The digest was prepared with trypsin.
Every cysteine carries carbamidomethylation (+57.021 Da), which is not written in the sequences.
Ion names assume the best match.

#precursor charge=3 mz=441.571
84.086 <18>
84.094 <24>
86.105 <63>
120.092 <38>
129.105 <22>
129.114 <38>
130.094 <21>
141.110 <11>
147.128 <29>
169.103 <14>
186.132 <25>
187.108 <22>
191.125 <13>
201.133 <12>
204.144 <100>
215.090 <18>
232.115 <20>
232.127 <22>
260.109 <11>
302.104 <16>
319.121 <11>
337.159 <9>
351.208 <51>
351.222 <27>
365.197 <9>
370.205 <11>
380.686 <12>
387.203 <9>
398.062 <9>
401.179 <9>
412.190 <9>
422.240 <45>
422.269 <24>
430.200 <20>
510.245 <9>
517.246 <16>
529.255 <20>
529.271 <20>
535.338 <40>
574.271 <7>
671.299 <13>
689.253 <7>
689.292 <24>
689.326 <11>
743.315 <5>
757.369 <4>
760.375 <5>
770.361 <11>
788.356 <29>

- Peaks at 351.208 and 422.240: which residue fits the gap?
  The difference is 71.032, which corresponds to alanine (A), residue mass 71.037.

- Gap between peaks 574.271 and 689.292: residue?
  A gap of 115.021 fits aspartate (D), residue mass 115.027.

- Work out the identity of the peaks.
  y3 +FGK at 351.208 | y4 +A at 422.240 | b2 +CV at 260.109 | b4 +KE at 517.246 | b5 +G at 574.271 | b6 +D at 689.292 | b7 +V at 788.356 | y2-NH3 at 187.108 | b7-H2O at 770.361 | a2 at 232.115 | a7 at 760.375

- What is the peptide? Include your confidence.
  CVKEGDVIAFGK
Certainty: secure